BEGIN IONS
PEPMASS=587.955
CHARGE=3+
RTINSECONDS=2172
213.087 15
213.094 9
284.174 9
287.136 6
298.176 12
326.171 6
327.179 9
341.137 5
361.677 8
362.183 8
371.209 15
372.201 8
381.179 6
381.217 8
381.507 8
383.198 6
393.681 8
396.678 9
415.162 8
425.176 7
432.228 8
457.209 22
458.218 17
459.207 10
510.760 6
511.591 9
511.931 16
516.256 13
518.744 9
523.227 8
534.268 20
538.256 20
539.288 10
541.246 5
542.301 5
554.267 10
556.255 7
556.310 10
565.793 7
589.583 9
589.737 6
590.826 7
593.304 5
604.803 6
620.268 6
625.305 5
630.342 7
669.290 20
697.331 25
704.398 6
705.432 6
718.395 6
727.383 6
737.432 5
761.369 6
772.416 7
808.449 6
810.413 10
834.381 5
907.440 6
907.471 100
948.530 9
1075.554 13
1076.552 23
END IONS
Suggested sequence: ETPDLMPAPIYYSHK, probability 99%
Share of listed intensity explained: 42% | Bond coverage: 8 of 14 | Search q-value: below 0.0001 | Organism: Brucella abortus
Marked peaks: b2-H2O at 213.087, y2 at 284.174, internal PDL at 326.171, y3 at 371.209, y4-H2O at 516.256, y4 at 534.268, b5-H2O at 538.256, internal PAPIY at 542.301, internal PDLMP at 554.267, b5 at 556.255, internal PDLMPA at 625.305, b6-H2O at 669.290, y5 at 697.331, y6 at 810.413, y7 at 907.471, y9 at 1075.554

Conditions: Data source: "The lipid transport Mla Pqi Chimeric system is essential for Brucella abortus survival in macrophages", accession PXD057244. The sample was prepared from Brucella abortus. Cells lysed with DDM buffer and sonicated; avidin blocking; MpcA-StrepTag affinity purification on MagStrep XT beads; FASP tryptic digestion; LC-MS/MS on a timsTOF Pro. Recorded for this sample: material: cell lysate; extract: Strep-tag affinity pull-down of MpcA (MagStrep XT beads). Enzyme: trypsin. The mass spectrometer used for acquisition was timsTOF Pro.